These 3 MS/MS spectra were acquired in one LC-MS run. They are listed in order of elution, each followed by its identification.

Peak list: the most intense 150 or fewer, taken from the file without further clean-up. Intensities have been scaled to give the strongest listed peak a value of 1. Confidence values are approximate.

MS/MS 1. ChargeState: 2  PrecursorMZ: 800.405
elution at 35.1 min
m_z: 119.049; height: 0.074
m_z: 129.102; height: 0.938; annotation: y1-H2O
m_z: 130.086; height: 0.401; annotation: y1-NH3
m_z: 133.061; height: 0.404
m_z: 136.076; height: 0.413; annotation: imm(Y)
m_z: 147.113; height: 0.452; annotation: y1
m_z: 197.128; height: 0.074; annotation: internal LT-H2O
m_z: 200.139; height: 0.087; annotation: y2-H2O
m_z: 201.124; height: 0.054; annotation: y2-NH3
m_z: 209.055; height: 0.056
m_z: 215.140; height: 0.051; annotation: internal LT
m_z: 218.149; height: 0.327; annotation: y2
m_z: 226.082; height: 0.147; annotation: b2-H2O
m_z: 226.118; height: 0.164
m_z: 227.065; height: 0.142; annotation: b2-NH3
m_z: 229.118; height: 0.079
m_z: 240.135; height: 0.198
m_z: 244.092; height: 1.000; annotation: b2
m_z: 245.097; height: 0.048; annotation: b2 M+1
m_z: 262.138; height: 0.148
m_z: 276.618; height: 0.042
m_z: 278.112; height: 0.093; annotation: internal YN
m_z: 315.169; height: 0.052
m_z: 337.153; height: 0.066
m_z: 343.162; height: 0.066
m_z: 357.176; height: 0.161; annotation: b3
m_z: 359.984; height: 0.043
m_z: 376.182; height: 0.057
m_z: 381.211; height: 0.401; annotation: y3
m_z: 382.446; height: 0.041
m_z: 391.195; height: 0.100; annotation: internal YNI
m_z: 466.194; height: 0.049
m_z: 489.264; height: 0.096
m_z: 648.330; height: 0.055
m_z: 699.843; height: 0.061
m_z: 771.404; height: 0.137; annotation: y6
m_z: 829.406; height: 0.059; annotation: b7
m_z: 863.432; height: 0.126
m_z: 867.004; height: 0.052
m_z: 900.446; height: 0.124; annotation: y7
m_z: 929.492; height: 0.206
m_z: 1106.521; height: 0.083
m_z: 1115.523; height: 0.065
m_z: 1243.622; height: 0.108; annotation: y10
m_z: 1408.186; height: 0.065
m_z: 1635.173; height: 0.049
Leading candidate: DQLTNKEYNIYAK
Estimated confidence: 0.99

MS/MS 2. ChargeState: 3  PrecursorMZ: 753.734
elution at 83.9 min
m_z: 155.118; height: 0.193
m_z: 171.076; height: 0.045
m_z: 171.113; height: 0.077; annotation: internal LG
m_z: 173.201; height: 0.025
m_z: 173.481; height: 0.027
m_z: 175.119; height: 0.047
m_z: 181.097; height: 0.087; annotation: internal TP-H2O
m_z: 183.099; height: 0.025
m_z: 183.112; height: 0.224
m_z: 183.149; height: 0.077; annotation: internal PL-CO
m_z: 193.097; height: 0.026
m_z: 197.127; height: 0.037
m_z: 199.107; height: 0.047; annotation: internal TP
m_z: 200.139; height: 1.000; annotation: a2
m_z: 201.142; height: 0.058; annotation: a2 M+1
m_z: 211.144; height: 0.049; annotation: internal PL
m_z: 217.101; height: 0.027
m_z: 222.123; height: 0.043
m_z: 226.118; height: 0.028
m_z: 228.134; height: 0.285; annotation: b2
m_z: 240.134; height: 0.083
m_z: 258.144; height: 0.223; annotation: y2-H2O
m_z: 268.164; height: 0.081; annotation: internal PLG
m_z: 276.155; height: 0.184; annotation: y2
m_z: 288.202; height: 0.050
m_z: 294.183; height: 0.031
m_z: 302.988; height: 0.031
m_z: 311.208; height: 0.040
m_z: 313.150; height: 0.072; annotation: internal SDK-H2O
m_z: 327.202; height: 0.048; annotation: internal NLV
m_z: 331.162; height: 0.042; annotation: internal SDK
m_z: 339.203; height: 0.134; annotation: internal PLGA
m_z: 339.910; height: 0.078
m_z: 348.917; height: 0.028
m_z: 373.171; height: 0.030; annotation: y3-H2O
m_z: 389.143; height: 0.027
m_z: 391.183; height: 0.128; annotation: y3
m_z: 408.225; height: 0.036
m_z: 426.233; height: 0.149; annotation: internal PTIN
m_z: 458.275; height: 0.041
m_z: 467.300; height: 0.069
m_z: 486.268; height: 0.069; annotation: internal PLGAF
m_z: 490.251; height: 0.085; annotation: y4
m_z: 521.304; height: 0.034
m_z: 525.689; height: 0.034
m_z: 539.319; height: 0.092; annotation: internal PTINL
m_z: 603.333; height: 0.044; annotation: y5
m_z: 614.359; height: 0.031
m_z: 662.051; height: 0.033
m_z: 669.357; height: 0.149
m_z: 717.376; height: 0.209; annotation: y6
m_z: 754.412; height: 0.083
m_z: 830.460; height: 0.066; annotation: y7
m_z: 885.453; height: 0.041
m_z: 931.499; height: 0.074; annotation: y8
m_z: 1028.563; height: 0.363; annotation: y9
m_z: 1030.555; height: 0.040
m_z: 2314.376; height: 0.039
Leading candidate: NISDKPLGAFSTPTINLVDEK
Estimated confidence: 0.90

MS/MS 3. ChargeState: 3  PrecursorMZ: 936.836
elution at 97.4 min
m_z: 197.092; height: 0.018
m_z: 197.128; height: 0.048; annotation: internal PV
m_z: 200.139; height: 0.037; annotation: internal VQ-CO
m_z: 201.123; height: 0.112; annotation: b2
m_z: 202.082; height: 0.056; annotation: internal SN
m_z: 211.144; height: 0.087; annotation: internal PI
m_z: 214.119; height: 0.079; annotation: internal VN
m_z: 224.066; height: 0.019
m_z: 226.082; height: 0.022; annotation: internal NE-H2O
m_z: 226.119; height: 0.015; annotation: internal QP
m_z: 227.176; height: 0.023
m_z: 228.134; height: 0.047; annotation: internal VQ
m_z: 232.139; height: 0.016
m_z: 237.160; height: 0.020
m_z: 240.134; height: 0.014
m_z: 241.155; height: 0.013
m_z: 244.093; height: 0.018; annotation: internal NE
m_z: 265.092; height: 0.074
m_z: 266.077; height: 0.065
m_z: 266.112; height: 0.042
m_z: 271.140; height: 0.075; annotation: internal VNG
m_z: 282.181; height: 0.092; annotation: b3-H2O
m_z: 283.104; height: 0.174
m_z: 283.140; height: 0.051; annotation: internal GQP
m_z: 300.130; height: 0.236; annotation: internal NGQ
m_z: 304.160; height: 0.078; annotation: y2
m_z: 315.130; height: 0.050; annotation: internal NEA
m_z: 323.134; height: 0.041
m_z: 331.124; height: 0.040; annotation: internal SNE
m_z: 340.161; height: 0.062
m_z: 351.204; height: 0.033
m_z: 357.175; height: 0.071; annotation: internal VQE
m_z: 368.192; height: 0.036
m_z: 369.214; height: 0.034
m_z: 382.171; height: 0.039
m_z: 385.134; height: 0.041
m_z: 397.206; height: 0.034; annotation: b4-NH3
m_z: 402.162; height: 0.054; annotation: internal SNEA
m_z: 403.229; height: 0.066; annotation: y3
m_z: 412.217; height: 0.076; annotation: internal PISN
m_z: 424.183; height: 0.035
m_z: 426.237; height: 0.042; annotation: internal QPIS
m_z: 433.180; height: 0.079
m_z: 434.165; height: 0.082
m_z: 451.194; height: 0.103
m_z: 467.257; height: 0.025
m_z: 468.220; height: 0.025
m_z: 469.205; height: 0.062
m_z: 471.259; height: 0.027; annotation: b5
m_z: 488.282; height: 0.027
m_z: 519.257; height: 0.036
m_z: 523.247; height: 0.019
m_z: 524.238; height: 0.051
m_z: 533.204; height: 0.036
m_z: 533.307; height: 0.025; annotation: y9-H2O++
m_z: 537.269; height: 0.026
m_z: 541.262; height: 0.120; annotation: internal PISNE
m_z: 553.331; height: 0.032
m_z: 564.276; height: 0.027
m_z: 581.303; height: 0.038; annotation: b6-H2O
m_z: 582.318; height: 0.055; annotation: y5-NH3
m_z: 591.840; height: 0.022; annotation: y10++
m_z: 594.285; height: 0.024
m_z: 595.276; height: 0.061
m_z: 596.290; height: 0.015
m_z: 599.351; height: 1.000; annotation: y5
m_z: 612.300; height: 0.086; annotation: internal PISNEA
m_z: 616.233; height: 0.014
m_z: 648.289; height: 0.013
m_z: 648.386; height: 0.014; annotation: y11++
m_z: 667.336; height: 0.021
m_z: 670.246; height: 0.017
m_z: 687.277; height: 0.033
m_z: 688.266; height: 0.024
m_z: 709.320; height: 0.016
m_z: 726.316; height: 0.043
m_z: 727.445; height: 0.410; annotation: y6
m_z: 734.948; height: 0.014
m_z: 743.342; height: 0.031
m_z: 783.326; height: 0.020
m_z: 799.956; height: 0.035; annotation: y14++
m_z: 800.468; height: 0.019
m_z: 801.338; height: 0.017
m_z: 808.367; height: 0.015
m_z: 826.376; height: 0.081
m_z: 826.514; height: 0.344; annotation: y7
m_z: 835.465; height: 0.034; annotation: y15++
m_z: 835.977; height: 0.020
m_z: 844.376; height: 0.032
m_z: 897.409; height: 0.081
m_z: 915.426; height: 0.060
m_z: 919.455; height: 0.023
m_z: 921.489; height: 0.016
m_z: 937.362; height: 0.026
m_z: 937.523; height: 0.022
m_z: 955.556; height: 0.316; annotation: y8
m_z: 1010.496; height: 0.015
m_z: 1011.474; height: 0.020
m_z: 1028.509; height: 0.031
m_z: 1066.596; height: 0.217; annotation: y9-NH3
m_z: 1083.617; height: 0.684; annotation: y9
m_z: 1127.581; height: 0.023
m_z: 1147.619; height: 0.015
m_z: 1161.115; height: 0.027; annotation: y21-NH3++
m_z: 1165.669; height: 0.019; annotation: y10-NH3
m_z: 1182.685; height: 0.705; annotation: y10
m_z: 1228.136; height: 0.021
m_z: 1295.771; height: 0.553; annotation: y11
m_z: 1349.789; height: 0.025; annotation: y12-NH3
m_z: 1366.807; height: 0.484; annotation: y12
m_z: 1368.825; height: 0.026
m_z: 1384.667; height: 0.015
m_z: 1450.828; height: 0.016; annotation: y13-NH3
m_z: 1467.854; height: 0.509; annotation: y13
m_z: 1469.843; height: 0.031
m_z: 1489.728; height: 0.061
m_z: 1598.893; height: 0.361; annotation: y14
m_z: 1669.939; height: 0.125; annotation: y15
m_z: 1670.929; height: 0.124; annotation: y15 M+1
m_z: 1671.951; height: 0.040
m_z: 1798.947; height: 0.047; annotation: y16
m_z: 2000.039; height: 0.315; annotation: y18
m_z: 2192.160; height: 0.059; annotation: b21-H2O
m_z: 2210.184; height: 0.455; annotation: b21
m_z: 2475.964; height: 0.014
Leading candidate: ISVNGQPISNEAMTALVQEVKPVVER
Estimated confidence: 0.99

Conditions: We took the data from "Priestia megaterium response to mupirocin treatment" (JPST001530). Organism of origin: Priestia megaterium NBRC 15308 = ATCC 14581. Conditions of this sample: strain: NBRC 15308 (ATCC 14581). enzyme=trypsin. MS/MS acquired on Q Exactive.